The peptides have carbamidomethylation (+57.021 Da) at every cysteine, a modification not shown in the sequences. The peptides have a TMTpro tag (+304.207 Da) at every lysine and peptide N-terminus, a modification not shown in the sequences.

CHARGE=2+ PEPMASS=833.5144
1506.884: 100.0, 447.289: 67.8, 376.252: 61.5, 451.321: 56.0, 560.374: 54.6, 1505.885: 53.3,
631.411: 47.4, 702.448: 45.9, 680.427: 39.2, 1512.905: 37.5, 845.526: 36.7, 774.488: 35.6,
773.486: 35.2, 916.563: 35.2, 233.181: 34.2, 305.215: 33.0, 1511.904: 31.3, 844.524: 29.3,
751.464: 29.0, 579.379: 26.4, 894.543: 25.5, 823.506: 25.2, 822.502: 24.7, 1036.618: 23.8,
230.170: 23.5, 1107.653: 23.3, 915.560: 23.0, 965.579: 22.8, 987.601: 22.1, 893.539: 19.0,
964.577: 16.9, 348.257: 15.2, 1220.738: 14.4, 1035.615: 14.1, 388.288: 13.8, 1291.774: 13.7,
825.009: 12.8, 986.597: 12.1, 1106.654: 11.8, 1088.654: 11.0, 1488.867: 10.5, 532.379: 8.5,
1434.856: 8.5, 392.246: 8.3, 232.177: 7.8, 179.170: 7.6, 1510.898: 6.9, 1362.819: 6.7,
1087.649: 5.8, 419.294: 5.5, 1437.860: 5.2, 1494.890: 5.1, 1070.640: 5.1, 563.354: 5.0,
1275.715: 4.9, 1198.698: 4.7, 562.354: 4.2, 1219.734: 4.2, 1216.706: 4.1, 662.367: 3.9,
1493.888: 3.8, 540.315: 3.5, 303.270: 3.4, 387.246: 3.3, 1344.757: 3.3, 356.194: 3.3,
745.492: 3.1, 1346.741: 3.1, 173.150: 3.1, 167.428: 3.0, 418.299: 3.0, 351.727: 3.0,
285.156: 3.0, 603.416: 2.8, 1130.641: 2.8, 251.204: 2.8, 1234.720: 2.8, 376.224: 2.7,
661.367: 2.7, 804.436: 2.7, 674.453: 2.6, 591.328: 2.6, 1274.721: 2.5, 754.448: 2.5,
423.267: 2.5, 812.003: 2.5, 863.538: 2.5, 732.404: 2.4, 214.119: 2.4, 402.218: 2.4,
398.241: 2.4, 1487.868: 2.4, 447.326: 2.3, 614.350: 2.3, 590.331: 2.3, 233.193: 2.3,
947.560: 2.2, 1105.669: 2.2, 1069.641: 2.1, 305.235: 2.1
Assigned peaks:
  451.321 y1 +K
  579.379 y2 +Q
  680.427 y3 +T
  751.464 y4 +A
  822.502 y5 +A
  893.539 y6 +A
  964.577 y7 +A
  1035.615 y8 +A
  1106.654 y9 +A
  1219.734 y10 +L
  376.252 b1 +A
  447.289 b2 +A
  560.374 b3 +L
  631.411 b4 +A
  702.448 b5 +A
  773.486 b6 +A
  844.524 b7 +A
  915.560 b8 +A
  986.597 b9 +A
  1087.649 b10 +T
  562.354 y2-NH3
  1069.641 b10-H2O
  348.257 a1
  419.294 a2
  532.379 a3
  603.416 a4
  674.453 a5
  745.492 a6
  214.119 internal-AAA
  285.156 internal-AAAA
  305.215 cleaved tag
  774.488 b6 13C
  823.506 y5 13C
Suggested sequence: AALAAAAAATQK
Certainty: near certain
Molecular formula: C61[13C]14H130N16[15N]4O21
Monoisotopic mass: 1665.0070 Da
Backbone bonds with an ion: 11 of 11
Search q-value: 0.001
Protein: Host cell factor 1 (HCFC1, P51610)
Neutral mass: 1665.014 Da
Specificity: one end was not made by the enzyme
Residues the ladder does not order: none

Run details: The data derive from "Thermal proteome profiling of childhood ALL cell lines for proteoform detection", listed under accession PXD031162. The sample was prepared from Homo sapiens. Sample conditions: material: cells; health: childhood B cell precursor acute lymphoblastic leukemia; extract: soluble protein after heat treatment; fraction: 56. Digestion protease: trypsin. Acquisition: HCD on Q Exactive HF.